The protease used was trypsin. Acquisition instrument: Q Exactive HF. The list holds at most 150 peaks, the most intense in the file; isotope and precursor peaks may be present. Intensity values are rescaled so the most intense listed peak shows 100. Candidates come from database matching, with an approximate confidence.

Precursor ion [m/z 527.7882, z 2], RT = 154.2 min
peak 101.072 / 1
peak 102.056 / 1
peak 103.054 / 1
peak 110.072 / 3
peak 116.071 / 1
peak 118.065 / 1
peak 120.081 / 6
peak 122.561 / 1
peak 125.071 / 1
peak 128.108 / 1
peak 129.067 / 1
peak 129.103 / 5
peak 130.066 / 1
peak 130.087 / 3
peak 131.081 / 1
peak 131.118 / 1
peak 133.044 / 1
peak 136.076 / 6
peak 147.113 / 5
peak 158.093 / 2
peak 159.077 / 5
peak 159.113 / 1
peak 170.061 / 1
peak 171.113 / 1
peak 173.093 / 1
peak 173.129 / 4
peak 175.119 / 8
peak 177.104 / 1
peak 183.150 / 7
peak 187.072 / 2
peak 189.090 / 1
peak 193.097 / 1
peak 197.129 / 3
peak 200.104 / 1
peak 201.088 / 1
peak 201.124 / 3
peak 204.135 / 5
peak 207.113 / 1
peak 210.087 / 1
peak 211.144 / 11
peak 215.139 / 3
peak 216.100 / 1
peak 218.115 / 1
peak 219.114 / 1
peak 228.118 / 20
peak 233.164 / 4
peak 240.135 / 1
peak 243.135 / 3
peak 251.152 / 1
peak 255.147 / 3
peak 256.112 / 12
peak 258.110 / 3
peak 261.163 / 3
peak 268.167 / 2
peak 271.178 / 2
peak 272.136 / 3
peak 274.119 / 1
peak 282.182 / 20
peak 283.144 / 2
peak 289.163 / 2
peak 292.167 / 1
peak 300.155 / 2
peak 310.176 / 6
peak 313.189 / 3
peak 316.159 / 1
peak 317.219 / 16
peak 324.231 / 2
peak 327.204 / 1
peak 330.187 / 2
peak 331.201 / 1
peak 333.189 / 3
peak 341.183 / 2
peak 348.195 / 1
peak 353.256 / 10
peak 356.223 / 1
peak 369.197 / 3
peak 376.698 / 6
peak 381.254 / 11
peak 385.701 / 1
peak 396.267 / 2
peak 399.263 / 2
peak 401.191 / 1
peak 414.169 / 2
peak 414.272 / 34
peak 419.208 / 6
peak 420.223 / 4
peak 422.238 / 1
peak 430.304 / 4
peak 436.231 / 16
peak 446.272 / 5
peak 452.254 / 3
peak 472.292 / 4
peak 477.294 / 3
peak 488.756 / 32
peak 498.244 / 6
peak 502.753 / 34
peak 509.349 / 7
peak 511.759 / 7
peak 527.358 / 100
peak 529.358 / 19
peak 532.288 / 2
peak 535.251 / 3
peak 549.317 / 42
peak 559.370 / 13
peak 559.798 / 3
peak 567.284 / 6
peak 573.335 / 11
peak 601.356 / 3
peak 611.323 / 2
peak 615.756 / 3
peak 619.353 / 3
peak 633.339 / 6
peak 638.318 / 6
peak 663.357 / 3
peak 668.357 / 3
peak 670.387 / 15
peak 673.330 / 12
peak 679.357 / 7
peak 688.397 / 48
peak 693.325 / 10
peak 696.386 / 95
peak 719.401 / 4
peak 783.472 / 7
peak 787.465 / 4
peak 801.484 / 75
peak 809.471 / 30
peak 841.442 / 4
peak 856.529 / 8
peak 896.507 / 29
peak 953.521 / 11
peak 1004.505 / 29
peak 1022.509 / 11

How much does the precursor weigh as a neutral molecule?
In daltons, 1053.562, from (m/z − 1.00728) × 2.

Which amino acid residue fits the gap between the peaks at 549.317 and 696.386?
The spacing of 147.069 matches phenylalanine (F), whose residue mass is 147.068.

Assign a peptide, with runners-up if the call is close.
  TGSLFLFNR: 0.99

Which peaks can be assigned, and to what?
696.386 is y5, 549.317 is y4, 809.471 is y6, 896.507 is y7, 436.231 is y3, 953.521 is y8, 175.119 is y1, 679.357 is y5-NH3, 419.208 is y3-NH3, 120.081 is imm F, 159.077 is b2, 272.136 is y2-NH3, 619.353 is b6, 532.288 is y4-NH3, 341.183 is b4-H2O, 289.163 is y2, 158.093 is y1-NH3, 348.195 is int. SLF, 131.081 is a2, 218.115 is a3
Apparently also in the isolation window: ELYERPPHLFAIADAAYK (4+, m/z 526.78): 147.113 is y1, 243.135 is b2, 310.176 is y2, 452.254 is y4, 567.284 is y5, 638.318 is y6, 1022.509 is b8